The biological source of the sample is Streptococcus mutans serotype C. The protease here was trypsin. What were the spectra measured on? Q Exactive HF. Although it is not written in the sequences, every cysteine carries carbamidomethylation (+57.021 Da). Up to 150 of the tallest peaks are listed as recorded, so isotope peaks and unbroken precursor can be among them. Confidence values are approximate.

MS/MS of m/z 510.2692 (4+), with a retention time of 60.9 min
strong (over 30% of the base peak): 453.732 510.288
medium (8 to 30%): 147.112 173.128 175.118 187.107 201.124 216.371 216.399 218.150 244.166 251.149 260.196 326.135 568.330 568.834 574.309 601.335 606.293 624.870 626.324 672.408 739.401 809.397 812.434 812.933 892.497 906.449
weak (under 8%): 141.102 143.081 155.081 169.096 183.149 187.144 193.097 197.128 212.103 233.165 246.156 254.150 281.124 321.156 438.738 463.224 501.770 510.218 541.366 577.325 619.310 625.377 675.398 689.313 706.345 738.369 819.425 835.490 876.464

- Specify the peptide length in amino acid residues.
  The peptide has 19 residues.

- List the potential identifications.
  VSMPGGCTIGSRPIDLHLK 99%

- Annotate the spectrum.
  y1 at 147.112 | y2 at 260.196 | y10++ at 568.330 | y11++ at 624.870 | y12++ at 675.398 | y15++ at 812.434 | y16+++ at 574.309 | b2 at 187.107 | b2-H2O at 169.096 | int PGG at 212.103 | y10++ 13C at 568.834 | y11++ 13C at 625.377 | y15++ 13C at 812.933